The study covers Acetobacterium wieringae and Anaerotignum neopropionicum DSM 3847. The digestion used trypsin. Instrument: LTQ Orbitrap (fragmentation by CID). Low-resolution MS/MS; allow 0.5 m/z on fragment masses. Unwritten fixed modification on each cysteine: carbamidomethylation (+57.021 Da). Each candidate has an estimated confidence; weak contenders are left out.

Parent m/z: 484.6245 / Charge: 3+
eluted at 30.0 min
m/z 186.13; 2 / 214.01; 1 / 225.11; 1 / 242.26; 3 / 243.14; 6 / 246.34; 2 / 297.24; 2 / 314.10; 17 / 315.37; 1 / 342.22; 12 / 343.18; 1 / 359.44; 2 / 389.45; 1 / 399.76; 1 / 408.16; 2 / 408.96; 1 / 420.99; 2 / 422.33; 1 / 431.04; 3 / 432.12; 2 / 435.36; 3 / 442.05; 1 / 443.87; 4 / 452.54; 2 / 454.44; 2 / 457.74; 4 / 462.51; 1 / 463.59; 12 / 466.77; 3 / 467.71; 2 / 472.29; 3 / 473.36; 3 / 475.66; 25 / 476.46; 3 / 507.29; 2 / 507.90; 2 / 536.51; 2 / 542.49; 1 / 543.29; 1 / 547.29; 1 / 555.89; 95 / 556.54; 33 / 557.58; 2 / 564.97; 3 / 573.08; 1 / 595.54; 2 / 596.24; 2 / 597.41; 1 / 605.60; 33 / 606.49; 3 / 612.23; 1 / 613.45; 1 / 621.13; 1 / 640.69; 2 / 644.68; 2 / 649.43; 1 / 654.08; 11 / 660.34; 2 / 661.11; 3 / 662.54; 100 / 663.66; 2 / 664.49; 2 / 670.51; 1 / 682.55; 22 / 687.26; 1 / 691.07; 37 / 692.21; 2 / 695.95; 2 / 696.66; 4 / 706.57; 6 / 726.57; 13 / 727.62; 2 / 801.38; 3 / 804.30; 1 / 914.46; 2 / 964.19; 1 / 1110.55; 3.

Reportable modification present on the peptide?
No modification to report.

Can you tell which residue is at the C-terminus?
Lysine, i.e. K.

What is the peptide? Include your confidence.
AGNVPVIDANILKK
Certainty: very strong, 99%

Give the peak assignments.
243.14 is b3+ | 314.10 is a4+ | 342.22 is b4+ | 457.74 is y8++ | 555.89 is y10++ | 605.60 is y11++ | 662.54 is y12++ | 691.07 is y13++ | 801.38 is y7+ | 1110.55 is y10+